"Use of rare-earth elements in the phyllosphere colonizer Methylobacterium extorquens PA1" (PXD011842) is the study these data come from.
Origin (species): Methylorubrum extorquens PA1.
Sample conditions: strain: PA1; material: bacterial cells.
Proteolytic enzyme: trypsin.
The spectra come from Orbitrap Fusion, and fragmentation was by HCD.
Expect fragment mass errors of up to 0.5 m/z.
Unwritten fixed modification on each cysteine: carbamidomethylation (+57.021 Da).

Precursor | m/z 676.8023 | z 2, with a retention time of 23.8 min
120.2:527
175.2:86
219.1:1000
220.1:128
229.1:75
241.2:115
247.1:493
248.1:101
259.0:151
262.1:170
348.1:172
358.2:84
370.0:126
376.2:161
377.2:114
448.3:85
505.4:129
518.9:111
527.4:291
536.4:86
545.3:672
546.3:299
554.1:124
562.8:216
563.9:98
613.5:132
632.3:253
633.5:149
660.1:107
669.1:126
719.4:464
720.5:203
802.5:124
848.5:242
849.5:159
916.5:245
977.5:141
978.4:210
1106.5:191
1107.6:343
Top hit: FVEEESSPGESR
Confidence: almost certain, 99%
Also possible: nothing close
Mods: none
Theoretical neutral mass: 1351.5892 Da
Cleavages seen: 9 of 11
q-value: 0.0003
Protein: Protein ApaG (apaG, A9VZN6)
Neutral mass: 1351.590 Da
Residues whose order the peaks leave open: F1-V2, G9-E10
Fragment assignments: 219.1 a2; 545.3 y5; 247.1 b2; 719.4 y7; 546.3 y5 iso1; 632.3 y6; 848.5 y8; 720.5 y7 iso1; 1106.5 y10; 348.1 a3; 262.1 y2; 376.2 b3; 849.5 y8 iso1; 977.5 y9; 505.4 b4; 554.1 y10(2+); 175.2 y1; 448.3 y4; 358.2 b3-H2O; 229.1 b2-H2O